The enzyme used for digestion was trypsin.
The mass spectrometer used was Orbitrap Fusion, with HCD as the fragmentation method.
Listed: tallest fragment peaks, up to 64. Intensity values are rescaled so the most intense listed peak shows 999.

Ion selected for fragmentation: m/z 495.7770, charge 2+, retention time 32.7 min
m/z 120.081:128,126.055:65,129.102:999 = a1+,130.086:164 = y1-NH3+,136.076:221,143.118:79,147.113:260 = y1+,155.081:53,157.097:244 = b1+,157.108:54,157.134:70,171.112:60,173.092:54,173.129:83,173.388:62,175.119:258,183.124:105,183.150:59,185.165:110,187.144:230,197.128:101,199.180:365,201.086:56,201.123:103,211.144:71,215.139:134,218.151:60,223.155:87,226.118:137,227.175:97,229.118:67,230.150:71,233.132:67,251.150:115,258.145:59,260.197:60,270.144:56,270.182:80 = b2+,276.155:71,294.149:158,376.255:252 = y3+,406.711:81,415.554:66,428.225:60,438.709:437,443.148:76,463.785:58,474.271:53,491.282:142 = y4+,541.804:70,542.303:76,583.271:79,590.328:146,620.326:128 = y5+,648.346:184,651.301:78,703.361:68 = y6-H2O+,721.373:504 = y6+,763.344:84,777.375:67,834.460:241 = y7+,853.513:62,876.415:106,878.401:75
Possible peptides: {"(+43.01)-IITEDTKK": "85%"}
Chemical formula: C42H75N11O16 | Calculated monoisotopic mass: 989.5393 Da | Precursor error: +0.1 ppm | Bonds covered: 6 of 7 | Precursor neutral mass: 989.539 Da | Stretches of unproven order: T6-K7